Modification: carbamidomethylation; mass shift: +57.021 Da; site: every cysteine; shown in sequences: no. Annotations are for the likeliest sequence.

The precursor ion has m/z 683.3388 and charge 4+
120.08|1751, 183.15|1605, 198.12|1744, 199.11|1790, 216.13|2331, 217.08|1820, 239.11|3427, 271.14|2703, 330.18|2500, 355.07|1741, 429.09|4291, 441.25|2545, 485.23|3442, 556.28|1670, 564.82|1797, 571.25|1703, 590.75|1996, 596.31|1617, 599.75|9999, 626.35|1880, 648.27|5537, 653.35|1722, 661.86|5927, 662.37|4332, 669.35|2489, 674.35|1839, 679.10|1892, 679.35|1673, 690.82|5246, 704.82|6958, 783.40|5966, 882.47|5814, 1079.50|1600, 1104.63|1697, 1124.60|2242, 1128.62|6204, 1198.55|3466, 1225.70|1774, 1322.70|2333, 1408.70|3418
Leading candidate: none found
Measured neutral mass: 2729.326 Da

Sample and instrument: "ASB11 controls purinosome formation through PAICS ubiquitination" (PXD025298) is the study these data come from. The sample was sourced from Homo sapiens. Experimental condition: material: kidney cells; treatment: proteasome inhibitor MG132; dose: 1 mM; time: 16 hours; medium: SILAC DMEM with 10% dialyzed fetal bovine serum; extract: K-ε-GG ubiquitin remnant peptide enrichment; method: SILAC (heavy Arg10/Lys6 vs light), Orbitrap Elite; silac mix: ASB11 overexpression (heavy) vs empty vector (light). Cleaved with trypsin. Fragmented using HCD.